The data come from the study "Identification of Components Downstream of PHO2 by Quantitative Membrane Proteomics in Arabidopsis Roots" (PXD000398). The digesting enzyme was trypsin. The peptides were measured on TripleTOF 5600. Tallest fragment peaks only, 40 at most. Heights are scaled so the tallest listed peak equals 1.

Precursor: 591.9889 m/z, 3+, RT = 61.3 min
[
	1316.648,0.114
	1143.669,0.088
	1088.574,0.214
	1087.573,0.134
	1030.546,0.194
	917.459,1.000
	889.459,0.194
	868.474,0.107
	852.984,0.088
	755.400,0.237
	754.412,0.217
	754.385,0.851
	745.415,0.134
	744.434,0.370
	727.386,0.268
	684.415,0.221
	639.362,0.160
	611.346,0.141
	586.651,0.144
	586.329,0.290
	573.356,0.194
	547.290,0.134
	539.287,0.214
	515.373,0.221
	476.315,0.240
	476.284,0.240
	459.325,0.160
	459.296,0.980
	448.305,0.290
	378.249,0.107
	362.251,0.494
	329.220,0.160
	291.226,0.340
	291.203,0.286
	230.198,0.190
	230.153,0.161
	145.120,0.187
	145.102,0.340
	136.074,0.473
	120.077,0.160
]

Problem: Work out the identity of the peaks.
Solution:
  362.25 y2
  459.30 y3
  230.15 y3(2+)
  573.36 y4
  639.36 b4
  754.39 b5
  917.46 b6
  1030.55 b7
  1087.57 b8
  727.39 y6-17
  230.20 a1
  448.31 a3
  889.46 a6
  136.07 Y immonium

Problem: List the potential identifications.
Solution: [iTRAQ4plex]-LAFYDYIGNNPAK[iTRAQ4plex] (firm, 99%)

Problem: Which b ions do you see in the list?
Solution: b4, b5, b6, b7 and b8.

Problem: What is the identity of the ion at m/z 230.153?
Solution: That's y3(2+) at m/z 230.153, in other words the last 3 residues (PAK), charge 2+.